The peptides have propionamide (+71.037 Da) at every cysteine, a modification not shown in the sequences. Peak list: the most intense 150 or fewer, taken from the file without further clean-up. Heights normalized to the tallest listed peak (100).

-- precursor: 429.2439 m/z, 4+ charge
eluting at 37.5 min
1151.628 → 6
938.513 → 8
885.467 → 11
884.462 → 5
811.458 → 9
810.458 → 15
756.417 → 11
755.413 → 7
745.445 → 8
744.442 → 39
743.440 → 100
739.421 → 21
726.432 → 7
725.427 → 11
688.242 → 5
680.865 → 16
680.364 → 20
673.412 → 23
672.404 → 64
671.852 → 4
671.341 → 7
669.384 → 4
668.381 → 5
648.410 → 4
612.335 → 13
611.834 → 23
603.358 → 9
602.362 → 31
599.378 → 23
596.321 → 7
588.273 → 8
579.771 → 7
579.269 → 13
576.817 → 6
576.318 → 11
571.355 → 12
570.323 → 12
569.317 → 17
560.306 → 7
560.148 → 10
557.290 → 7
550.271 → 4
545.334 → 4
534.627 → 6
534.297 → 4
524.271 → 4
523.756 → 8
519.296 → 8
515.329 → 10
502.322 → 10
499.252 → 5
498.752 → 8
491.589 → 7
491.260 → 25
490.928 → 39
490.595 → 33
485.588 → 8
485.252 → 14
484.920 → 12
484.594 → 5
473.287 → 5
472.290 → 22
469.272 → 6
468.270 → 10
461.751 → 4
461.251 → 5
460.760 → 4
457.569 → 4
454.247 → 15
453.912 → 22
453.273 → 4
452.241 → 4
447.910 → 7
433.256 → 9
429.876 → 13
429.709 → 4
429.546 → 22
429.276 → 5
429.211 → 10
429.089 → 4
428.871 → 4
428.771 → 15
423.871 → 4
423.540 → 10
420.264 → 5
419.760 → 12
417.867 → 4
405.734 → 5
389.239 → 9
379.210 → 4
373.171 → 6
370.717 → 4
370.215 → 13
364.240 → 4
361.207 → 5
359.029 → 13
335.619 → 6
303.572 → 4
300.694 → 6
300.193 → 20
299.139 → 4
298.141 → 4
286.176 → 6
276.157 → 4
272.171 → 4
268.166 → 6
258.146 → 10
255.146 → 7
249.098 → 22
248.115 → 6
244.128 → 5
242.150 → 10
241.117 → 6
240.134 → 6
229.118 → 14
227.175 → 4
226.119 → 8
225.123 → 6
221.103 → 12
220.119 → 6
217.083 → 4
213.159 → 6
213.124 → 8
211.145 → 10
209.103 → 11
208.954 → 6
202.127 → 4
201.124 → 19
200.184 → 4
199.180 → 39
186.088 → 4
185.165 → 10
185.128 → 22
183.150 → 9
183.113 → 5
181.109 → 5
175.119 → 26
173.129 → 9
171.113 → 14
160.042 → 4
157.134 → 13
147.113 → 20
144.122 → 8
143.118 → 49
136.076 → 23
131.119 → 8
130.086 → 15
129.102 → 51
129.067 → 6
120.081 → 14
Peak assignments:
- y1 +R, 175.119
- y4 +NLI, 515.329
- y5 +S, 602.362
- y6 +H, 739.421
- y6^2, 370.215
- y7 +A, 810.458
- y7^2, 405.734
- y8 +Q, 938.513
- y9^2 +V, 519.296
- y10 +N, 1151.628
- y10^2, 576.318
- y11^2 +A, 611.834
- y12^2 +H, 680.364
- y12^3, 453.912
- y14^3 +IQ, 534.297
- b2 +LI, 227.175
- y6-H2O^2, 361.207
- y8-H2O^2, 460.760
- y8-NH3^2, 461.251
- y12-NH3^2, 671.852
- a2, 199.180
- internal IQH, 379.210
- a2 isotope, 200.184
- y6^2 isotope, 370.717
- y12^3 isotope, 454.247
- y8-NH3^2 isotope, 461.751
- y14^3 isotope, 534.627
- y10^2 isotope, 576.817
- y11^2 isotope, 612.335
- y12^2 isotope, 680.865
- y7 isotope, 811.458
Potential peptides:
1. LIQHANVQAHSNLIR: 99%
Modifications: none
Chemical formula: C74H124N26O21
Error: +1.8 ppm
Intensity explained: 21%
Cleavages seen: 12 of 14
Protein: Syntaxin-binding protein 1 (STXBP2, F1MHC2)
Position in protein: 425-439
Residues whose order the peaks leave open: N12-I14
Looks chimeric with: GIVEESVTGVHR, charge 3, m/z 428.23; its peaks: b2 171.113, y4 468.270, y5 569.317, y6 668.381, y7 755.413, y8 884.462

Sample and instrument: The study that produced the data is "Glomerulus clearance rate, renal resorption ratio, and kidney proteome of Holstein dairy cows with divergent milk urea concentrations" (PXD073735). The sample derives from Bos taurus. Experimental condition: strain: German Holstein; material: kidney cortex and medulla; medium: total mixed ration, 15% crude protein. Proteins were cut into peptides with trypsin. The instrument used was Q Exactive HF.